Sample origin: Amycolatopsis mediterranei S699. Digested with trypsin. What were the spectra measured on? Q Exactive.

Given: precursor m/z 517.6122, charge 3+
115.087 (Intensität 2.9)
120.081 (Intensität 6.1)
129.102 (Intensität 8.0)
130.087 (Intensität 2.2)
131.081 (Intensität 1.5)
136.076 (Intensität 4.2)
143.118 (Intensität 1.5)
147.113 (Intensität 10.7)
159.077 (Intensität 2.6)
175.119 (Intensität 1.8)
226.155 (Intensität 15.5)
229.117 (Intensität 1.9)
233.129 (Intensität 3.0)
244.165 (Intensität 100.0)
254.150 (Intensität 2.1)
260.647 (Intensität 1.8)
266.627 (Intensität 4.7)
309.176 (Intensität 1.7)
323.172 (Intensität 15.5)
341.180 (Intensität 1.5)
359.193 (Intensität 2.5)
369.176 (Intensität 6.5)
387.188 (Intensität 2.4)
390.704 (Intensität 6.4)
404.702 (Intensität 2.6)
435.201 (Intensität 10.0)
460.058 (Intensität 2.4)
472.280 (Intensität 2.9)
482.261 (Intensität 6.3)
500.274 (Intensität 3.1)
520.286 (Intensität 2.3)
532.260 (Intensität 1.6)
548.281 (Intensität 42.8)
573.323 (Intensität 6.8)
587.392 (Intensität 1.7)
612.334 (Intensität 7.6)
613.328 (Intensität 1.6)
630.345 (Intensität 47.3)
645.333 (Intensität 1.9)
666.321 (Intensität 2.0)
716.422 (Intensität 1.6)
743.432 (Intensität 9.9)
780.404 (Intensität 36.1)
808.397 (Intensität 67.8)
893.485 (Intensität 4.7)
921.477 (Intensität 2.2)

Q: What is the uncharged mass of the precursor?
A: Taking the proton mass 1.00728 off the m/z and then multiplying by 3 gives 1549.815 Da.

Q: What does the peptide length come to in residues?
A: Length: 13 residues.

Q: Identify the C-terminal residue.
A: Lysine, i.e. K.

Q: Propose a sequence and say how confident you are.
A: YRDLPYIGTLDPK - 0.99

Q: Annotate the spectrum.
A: {"129.102": "y(1)-H2O", "130.087": "y(1)-NH3", "131.081": "internal-GT-CO", "136.076": "immonium Y", "147.113": "y(1)", "159.077": "internal-GT", "226.155": "y(2)-H2O", "229.117": "internal-DL", "244.165": "y(2)", "323.172": "b(5) 2+", "341.180": "y(3)-H2O", "359.193": "y(3)", "387.188": "internal-GTLD", "404.702": "b(6) 2+", "435.201": "b(3)", "472.280": "y(4)", "520.286": "a(4)", "548.281": "b(4)", "573.323": "y(5)", "612.334": "y(6)-H2O", "613.328": "y(6)-NH3", "630.345": "y(6)", "645.333": "b(5)", "743.432": "y(7)", "780.404": "a(6)", "808.397": "b(6)", "893.485": "a(7)", "921.477": "b(7)"}

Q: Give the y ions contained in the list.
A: y1, y2, y3, y4, y5, y6 and y7.

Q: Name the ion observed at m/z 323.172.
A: The peak at m/z 323.172 comes from b(5) 2+, that is, the first 5 residues (YRDLP), charge 2+.